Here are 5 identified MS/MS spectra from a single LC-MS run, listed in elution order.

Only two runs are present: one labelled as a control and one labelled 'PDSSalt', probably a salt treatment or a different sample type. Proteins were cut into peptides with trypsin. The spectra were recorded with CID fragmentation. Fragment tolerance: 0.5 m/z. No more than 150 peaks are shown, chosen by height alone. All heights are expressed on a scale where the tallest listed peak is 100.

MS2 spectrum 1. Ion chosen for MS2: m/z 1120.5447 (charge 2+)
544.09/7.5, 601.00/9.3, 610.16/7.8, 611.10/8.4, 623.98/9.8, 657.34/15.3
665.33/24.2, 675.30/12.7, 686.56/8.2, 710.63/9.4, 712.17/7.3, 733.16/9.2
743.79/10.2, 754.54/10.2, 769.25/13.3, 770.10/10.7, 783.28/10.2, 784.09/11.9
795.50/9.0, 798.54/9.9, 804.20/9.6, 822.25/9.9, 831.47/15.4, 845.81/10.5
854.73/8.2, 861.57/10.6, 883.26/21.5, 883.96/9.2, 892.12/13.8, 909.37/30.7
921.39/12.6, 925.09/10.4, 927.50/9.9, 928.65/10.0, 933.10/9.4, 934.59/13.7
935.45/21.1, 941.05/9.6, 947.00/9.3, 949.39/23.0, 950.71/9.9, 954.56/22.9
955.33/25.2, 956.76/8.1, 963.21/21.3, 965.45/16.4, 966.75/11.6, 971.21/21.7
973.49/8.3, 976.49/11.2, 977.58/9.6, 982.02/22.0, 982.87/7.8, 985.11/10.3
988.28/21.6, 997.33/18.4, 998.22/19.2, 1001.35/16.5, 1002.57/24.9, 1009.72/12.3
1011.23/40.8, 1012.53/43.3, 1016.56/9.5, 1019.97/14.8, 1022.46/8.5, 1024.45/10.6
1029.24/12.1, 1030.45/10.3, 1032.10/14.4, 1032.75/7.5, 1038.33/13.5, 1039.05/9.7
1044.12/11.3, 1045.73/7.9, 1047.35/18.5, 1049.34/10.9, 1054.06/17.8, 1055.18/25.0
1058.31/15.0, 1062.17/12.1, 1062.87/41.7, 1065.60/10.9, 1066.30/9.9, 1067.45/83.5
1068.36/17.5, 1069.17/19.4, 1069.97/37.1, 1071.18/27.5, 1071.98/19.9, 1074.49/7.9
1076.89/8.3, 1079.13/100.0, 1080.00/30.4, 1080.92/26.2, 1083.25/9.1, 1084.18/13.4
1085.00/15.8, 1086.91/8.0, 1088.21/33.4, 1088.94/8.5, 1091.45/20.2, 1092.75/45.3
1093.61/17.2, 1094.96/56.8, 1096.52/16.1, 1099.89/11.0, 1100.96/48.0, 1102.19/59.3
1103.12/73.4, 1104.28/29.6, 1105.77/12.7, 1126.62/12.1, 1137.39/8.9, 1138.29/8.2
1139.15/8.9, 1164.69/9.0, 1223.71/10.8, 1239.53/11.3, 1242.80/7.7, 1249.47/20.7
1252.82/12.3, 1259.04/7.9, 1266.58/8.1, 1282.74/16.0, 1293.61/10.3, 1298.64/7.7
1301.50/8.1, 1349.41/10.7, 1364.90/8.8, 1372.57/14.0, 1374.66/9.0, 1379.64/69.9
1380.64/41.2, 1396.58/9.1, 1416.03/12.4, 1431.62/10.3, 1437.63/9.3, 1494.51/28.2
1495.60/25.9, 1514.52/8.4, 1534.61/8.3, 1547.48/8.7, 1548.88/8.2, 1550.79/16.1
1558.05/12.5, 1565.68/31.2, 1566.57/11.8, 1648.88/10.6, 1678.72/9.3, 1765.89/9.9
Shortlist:
- VFEVSLADLQNDEDQAYRK: very strong
Ion assignments:
m/z 665.33: y5+
m/z 909.37: y7+
m/z 1024.45: y8+
m/z 1266.58: y10+
m/z 1379.64: y11+
m/z 1565.68: y13+
m/z 1678.72: y14+
m/z 1765.89: y15+
m/z 675.30: b6+
m/z 1249.47: y10-NH3+
m/z 544.09: b5-H2O+
m/z 657.34: b6-H2O+
m/z 1074.49: a10+
m/z 1380.64: y11+ M+1
m/z 1566.57: y13+ M+1

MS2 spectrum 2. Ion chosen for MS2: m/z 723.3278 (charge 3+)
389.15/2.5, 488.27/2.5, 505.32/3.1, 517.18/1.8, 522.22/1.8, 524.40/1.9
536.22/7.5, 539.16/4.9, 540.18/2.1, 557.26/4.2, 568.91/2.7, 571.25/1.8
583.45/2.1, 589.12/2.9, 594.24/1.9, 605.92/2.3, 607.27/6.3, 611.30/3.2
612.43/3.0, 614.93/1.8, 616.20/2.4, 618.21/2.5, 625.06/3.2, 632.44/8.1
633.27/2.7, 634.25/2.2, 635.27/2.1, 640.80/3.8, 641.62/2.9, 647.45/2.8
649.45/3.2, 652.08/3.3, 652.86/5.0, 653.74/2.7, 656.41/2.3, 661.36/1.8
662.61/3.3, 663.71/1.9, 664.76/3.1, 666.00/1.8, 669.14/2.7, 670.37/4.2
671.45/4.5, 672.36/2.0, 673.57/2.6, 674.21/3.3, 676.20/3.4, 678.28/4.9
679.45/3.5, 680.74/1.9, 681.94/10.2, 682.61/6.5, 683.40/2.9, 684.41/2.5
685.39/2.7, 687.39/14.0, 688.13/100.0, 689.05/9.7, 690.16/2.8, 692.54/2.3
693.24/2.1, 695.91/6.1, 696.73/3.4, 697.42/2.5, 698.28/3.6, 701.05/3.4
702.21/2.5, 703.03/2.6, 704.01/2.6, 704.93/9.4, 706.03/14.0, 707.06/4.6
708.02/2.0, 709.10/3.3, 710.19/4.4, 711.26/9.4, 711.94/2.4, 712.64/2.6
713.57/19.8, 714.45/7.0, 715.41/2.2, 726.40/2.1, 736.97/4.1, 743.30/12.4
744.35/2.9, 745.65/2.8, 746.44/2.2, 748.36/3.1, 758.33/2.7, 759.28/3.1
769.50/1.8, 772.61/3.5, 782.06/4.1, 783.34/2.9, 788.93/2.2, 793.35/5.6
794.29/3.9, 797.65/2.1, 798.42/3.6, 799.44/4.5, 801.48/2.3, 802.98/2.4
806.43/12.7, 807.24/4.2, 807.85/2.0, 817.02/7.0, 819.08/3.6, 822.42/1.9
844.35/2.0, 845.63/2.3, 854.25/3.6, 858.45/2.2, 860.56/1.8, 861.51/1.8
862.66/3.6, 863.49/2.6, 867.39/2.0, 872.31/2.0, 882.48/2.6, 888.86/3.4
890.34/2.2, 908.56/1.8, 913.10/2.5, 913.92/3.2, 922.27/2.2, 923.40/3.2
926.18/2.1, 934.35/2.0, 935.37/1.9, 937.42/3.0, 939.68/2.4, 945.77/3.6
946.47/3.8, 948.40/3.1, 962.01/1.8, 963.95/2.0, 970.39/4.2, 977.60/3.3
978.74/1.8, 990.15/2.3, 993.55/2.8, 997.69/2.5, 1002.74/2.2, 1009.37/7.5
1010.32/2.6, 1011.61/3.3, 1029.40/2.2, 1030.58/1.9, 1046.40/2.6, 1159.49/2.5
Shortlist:
- DNLTLWTSDISEDAAEEMK: very strong
Ion assignments:
m/z 536.22: y4+
m/z 607.27: y5+
m/z 678.28: y6+
m/z 793.35: y7+
m/z 1009.37: y9+
m/z 713.57: y13++
m/z 806.43: y14++
m/z 557.26: b5+
m/z 743.30: b6+
m/z 1159.49: b10+
m/z 688.13: b12++
m/z 744.35: b6+ M+1
m/z 1010.32: y9+ M+1

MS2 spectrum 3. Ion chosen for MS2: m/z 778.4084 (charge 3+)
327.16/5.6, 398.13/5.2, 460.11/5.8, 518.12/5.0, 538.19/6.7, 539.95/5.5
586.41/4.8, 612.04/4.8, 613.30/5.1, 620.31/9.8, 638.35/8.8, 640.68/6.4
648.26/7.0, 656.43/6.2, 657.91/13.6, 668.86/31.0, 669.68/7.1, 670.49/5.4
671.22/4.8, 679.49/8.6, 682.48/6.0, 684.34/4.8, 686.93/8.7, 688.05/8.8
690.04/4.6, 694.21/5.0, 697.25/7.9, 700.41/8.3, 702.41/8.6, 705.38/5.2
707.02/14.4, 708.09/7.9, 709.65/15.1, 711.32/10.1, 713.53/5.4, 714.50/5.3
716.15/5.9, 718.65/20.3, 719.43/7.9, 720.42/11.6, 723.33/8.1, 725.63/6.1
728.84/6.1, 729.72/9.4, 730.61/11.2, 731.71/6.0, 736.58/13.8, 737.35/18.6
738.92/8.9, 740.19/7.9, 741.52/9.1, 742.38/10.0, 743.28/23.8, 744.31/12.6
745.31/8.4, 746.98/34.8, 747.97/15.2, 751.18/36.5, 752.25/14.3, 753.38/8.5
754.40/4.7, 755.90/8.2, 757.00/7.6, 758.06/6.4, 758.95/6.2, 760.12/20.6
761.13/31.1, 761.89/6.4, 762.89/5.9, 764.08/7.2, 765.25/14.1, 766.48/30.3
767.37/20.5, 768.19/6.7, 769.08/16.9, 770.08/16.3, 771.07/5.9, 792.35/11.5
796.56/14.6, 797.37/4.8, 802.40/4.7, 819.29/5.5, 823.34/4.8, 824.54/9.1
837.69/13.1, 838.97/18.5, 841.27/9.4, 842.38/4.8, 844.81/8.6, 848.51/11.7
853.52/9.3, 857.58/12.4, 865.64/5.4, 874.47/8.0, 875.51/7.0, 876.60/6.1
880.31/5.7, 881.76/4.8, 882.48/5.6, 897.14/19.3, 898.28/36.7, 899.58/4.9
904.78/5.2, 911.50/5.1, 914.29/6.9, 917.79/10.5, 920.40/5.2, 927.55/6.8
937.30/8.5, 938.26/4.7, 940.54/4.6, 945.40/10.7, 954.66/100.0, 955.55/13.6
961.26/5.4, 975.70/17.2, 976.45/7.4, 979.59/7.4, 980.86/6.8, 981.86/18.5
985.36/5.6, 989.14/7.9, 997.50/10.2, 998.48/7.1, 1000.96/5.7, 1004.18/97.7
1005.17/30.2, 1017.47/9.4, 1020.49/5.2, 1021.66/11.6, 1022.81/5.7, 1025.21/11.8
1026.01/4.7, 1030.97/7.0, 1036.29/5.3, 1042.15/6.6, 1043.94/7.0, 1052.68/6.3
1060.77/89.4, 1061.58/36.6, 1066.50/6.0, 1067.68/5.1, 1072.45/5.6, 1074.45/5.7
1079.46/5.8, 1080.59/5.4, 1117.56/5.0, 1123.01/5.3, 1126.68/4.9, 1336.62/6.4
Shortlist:
- VNLVDSNVRPLEVFMC(+57.02)SVVR: very strong
Ion assignments:
m/z 751.18: y6+
m/z 898.28: y7+
m/z 1126.68: y9+
m/z 746.98: y12++
m/z 796.56: y13++
m/z 853.52: y14++
m/z 897.14: y15++
m/z 954.66: y16++
m/z 1004.18: y17++
m/z 1060.77: y18++
m/z 327.16: b3+
m/z 742.38: b7+
m/z 841.27: b8+
m/z 718.65: b13++
m/z 792.35: b14++
m/z 857.58: b15++
m/z 848.51: b15-H2O++
m/z 1021.66: b18-H2O++
m/z 620.31: y5+ or y10++
m/z 668.86: y11++ or b12++
m/z 997.50: y8+ or b9+
m/z 752.25: y6+ M+1
m/z 842.38: b8+ M+1

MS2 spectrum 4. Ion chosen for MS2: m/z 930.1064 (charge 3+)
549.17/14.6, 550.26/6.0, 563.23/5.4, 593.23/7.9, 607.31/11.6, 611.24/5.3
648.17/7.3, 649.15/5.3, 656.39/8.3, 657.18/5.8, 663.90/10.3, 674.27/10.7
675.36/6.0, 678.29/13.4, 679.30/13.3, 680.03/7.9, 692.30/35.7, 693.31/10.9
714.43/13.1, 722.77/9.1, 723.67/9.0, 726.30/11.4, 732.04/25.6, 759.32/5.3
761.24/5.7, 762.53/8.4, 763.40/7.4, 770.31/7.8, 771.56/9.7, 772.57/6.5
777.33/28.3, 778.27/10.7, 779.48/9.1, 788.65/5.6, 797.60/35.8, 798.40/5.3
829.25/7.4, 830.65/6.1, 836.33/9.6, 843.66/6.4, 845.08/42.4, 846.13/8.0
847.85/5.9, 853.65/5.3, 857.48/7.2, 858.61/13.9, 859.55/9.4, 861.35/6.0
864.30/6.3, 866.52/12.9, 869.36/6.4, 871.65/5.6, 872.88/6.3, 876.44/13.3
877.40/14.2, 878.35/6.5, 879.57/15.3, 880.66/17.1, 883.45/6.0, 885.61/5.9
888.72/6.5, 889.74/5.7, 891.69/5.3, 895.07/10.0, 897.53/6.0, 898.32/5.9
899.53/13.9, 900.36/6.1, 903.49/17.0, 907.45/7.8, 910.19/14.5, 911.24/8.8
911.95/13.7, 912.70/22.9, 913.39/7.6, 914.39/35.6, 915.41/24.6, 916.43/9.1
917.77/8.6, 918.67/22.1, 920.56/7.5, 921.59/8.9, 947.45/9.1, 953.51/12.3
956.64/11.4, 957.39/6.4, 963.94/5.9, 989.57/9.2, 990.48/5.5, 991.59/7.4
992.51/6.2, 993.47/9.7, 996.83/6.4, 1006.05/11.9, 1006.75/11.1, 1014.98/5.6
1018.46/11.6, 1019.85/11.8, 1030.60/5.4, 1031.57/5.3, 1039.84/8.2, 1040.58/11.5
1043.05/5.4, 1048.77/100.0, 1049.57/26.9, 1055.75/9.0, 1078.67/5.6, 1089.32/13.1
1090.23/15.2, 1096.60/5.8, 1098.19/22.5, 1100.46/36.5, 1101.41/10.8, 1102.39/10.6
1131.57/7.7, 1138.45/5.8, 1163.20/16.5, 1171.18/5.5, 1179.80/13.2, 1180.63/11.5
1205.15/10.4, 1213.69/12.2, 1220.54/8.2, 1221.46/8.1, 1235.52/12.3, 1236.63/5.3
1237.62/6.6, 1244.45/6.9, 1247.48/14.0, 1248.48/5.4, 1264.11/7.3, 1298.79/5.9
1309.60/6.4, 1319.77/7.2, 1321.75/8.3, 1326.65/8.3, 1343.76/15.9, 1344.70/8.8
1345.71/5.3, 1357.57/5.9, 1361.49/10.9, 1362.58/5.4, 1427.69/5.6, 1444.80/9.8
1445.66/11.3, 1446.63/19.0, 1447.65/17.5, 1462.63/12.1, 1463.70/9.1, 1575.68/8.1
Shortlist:
- LRAEDVQGMNVLTNFWGMDFTTDK: very strong
Ion assignments:
m/z 611.24: y5+
m/z 726.30: y6+
m/z 857.48: y7+
m/z 914.39: y8+
m/z 1100.46: y9+
m/z 1247.48: y10+
m/z 1361.49: y11+
m/z 1462.63: y12+
m/z 732.04: y12++
m/z 1575.68: y13+
m/z 895.07: y15++
m/z 869.36: b8+
m/z 607.31: b11++
m/z 1326.65: b12+
m/z 663.90: b12++
m/z 1427.69: b13+
m/z 714.43: b13++
m/z 771.56: b14++
m/z 845.08: b15++
m/z 1163.20: b20++
m/z 1264.11: b22++
m/z 1321.75: b23++
m/z 1213.69: b11+ or b21++
m/z 915.41: y8+ M+1
m/z 1101.41: y9+ M+1
m/z 1248.48: y10+ M+1
m/z 1362.58: y11+ M+1
m/z 1463.70: y12+ M+1

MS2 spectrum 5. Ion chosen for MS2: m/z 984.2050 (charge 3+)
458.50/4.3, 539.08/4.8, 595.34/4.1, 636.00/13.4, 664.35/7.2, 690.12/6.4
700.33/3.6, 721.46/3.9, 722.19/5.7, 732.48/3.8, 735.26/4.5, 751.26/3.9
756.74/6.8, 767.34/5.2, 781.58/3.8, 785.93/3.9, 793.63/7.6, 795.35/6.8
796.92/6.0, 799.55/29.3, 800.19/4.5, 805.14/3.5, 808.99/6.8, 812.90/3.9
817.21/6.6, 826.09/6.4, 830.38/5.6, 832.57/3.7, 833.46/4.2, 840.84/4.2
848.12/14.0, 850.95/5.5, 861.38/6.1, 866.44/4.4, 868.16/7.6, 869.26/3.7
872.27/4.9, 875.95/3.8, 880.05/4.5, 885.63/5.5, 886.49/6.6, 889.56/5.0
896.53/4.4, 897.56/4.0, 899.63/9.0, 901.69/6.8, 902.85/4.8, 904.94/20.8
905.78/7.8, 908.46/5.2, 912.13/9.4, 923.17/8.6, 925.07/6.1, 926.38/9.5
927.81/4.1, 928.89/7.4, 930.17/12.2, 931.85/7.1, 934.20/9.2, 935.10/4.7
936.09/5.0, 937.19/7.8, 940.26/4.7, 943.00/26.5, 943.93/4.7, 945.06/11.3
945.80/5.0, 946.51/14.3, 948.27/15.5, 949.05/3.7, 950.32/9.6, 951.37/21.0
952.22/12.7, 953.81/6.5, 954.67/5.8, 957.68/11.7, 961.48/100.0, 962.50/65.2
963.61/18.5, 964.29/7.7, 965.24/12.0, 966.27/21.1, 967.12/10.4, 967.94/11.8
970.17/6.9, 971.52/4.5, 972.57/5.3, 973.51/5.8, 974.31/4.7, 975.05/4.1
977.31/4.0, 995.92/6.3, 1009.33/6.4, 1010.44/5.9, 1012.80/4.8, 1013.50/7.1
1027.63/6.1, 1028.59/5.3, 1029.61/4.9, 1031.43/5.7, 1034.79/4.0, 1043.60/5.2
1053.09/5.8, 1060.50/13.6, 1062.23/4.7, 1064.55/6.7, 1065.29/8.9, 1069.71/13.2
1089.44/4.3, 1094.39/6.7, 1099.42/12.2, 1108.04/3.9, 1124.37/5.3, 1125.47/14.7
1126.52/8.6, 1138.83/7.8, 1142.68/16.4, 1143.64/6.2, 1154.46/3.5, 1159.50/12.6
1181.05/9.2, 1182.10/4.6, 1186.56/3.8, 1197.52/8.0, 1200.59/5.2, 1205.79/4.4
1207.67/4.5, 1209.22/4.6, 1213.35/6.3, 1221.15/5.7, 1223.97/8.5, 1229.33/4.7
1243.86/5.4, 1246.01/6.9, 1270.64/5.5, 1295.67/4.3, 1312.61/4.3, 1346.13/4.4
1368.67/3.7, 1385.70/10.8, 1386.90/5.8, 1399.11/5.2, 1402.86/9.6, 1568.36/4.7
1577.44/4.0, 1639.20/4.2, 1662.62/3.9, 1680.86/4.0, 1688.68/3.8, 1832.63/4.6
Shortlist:
- VLLSISSLLTDPNPDDPLVPEIAQLYK: strong
Ion assignments:
m/z 961.48: y8+
m/z 1060.50: y9+
m/z 1270.64: y11+
m/z 636.00: y11++
m/z 1385.70: y12+
m/z 799.55: y14++
m/z 904.94: y16++
m/z 1069.71: y19++
m/z 700.33: b7+
m/z 926.38: b9+
m/z 1027.63: b10+
m/z 1142.68: b11+
m/z 1680.86: b16+
m/z 1402.86: b26++
m/z 1143.64: b11+ M+1
m/z 1386.90: y12+ M+1